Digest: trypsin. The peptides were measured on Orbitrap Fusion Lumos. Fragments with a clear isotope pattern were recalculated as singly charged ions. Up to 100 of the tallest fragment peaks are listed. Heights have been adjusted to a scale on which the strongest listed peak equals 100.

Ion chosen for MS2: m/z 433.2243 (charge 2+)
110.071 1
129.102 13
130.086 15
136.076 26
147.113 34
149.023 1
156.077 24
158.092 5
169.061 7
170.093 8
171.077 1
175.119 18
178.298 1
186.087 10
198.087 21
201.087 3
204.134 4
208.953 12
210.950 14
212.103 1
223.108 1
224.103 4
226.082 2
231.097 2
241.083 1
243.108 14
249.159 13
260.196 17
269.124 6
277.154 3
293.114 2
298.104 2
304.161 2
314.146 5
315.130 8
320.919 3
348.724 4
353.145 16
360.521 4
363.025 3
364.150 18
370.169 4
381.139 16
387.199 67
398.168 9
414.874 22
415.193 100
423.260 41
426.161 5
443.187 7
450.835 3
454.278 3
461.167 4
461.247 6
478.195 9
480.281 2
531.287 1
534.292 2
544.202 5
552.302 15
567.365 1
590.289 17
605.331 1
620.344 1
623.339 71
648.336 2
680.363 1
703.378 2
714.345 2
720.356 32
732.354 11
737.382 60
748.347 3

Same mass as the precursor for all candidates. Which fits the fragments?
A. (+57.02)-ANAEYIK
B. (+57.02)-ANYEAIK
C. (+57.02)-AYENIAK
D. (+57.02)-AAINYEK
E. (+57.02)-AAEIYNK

Chosen: A ((+57.02)-ANAEYIK). Compare the matched b and y ions: 9 for A, 5 for B, 2 for C, 3 for D and 2 for E.

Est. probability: 85%
Ion assignments:
415.193 → a4
623.339 → y5
737.382 → y6
423.260 → y3
147.113 → y1
720.356 → y6-NH3
136.076 → immonium Y
364.150 → int. AEY
260.196 → y2
552.302 → y4
130.086 → y1-NH3
243.108 → b2
129.102 → y1-H2O
478.195 → int. NAEY
315.130 → int. NAE
443.187 → b4
314.146 → b3
426.161 → b4-NH3
534.292 → y4-H2O
226.082 → b2-NH3
605.331 → y5-H2O